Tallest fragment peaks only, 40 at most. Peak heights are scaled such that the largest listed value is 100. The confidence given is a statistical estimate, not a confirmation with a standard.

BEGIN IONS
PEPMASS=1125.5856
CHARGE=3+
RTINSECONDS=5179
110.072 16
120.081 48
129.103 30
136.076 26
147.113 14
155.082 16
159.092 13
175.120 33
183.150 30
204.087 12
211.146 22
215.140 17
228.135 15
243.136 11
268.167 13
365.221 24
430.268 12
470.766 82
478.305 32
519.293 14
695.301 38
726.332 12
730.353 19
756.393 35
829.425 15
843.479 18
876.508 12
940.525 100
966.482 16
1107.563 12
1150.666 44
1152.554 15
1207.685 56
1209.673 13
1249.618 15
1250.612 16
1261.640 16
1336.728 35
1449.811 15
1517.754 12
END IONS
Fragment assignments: 175.120: y1; 519.293: y5; 843.479: y8; 940.525: y9; 470.766: y9²⁺; 1150.666: y11; 1207.685: y12; 1336.728: y13; 1449.811: y14; 243.136: b2; 726.332: b7-H2O; 215.140: a2; 155.082: internal GP; 183.150: internal PL-CO; 211.146: internal PL; 228.135: internal LN; 268.167: internal GPL; 365.221: internal GPLP
Candidate: ELGDIDTLEELNLENNLLEGPLPPNLGSLSR
Estimated confidence: probable
Theoretical neutral mass: 3373.7253 Da
Precursor error: +2.9 ppm
Explained intensity: 56%
Measured neutral mass: 3373.735 Da

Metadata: Peptides were generated by digestion with trypsin. Fragmented using HCD.